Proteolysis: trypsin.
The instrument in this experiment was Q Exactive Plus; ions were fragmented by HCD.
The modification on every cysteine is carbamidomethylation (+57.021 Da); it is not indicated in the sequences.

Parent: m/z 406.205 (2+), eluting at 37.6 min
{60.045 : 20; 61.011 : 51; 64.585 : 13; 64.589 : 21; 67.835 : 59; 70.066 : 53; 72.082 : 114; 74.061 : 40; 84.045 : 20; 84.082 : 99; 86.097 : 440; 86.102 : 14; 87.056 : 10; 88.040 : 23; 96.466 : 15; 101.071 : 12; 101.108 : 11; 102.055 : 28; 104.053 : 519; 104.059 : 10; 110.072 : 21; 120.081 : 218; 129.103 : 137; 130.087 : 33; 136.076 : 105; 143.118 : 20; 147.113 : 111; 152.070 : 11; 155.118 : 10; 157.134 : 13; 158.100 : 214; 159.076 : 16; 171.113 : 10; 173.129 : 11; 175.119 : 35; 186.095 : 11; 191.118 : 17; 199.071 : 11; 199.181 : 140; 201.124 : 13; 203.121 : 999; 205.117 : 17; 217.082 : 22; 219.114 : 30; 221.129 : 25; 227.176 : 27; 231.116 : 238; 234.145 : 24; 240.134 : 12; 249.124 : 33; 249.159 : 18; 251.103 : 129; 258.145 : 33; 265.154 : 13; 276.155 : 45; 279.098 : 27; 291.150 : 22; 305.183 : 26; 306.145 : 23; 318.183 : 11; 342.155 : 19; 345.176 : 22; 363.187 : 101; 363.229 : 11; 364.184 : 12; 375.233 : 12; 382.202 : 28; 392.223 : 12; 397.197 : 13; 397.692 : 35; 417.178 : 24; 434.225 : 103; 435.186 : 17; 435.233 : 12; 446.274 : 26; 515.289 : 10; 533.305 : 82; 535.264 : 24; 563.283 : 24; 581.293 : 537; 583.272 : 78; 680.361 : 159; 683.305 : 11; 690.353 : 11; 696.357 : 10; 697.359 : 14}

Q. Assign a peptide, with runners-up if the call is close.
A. MVFASEK, probability 99%

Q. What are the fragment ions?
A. 60.045 = imm S; 72.082 = imm V; 84.045 = imm E-H2O; 84.082 = imm K-NH3; 101.108 = imm K; 102.055 = imm E; 104.053 = imm M; 120.081 = imm F; 129.103 = y1-H2O; 130.087 = y1-NH3; 147.113 = y1; 159.076 = int(AS); 191.118 = int(FA-CO); 199.071 = int(SE-H2O); 203.121 = a2; 217.082 = int(SE); 219.114 = int(FA); 231.116 = b2; 258.145 = y2-H2O; 276.155 = y2; 291.150 = y5++; 306.145 = int(FAS); 318.183 = int(VFA); 345.176 = y3-H2O; 363.187 = y3; 397.197 = precursor-H2O++; 397.692 = precursor-NH3++; 434.225 = y4; 435.186 = int(FASE); 563.283 = y5-H2O; 581.293 = y5; 680.361 = y6

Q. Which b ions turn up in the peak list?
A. b2.